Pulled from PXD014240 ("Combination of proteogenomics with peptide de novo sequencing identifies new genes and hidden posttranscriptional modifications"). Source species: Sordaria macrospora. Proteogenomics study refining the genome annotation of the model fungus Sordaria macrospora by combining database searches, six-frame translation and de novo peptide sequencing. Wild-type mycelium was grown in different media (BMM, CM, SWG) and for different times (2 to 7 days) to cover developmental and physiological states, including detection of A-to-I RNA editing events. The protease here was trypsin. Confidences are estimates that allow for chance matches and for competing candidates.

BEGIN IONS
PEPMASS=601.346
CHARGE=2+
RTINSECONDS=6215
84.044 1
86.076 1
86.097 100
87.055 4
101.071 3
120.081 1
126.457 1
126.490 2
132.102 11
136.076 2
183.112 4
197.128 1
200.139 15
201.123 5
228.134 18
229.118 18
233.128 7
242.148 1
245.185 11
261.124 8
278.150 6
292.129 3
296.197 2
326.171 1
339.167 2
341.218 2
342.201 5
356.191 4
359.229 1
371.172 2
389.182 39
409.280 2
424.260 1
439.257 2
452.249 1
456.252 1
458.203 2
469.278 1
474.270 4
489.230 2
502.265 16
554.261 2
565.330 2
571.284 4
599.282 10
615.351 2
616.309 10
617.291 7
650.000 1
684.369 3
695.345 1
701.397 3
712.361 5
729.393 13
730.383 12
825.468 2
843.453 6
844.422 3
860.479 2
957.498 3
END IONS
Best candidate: LDIPYQINLL
Probability: 0.99
Formula: C57H92N12O16
Monoisotopic mass: 1200.6754 Da
Share of listed intensity explained: 82%
Protein match: Dienelactone hydrolase domain-containing protein (SMACR_09573, A0A8S8Z9P7)
Position in protein: 199-208
Protein's organism: Sordaria macrospora
Termini: one end was not made by the enzyme
Stretches of unproven order: L1-D2, Y5-Q6
Fragment annotation: 84.044 is Imm-Q-NH3, 86.097 is Imm-L/I, 87.055 is Imm-N, 101.071 is Imm-Q, 132.102 is y1, 136.076 is Imm-Y, 200.139 is internal-IN-CO, 201.123 is a2, 228.134 is internal-IN, 229.118 is b2, 233.128 is internal-PY-CO, 242.148 is internal-QI, 245.185 is y2, 261.124 is internal-PY, 292.129 is internal-YQ, 326.171 is internal-DIP, 341.218 is y3-H2O, 342.201 is b3, 356.191 is internal-QIN, 359.229 is y3, 389.182 is internal-PYQ, 439.257 is b4, 469.278 is internal-QINL, 489.230 is internal-DIPY, 502.265 is internal-IPYQ, 616.309 is internal-PYQIN, 712.361 is b6-H2O, 729.393 is internal-PYQINL, 730.383 is b6, 843.453 is b7, 860.479 is y7, 957.498 is b8